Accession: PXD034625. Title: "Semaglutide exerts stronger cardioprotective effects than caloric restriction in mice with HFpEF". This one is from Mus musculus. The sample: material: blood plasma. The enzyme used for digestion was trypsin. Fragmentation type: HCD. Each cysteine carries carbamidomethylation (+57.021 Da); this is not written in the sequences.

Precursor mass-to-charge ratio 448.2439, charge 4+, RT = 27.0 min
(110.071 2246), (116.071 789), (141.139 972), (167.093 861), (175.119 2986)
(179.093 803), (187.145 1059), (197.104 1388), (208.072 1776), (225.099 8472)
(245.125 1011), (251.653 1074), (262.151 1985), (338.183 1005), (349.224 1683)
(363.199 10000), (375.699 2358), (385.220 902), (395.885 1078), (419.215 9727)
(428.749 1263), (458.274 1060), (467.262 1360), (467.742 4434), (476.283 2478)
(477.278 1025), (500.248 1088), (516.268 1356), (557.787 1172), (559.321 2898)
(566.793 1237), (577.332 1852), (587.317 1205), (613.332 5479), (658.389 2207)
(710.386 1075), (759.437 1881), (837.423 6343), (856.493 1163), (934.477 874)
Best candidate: SHLDRIDPPTVT[Dehydrated]ITSR
Probability correct: 0.75
Runners-up: SHLDRIDPPT[Dehydrated]VTITSR (0.10)
The site of the modification is ambiguous.
Taxon: Mus musculus; Measured neutral mass: 1788.946 Da
Peak labels (top candidate): y_3 (363.20) | b_7++ (419.22) | b_2 (225.10) | b_7 (837.42) | b_8++ (467.74) | y_1 (175.12) | y_5 (559.32) | y_4 (476.28) | imm. H (110.07) | y_6 (658.39) | y_2 (262.15) | y_7 (759.44) | a_2 (197.10) | b_9++ (516.27) | y_8++ (428.75) | b_10++ (566.79) | b_10-H2O++ (557.79) | y_8 (856.49) | int. DRID (500.25) | y_4-H2O (458.27) | y_9++ (477.28) | y_2-NH3 (245.13) | b_3 (338.18) | int. LDR (385.22) | b_8 (934.48)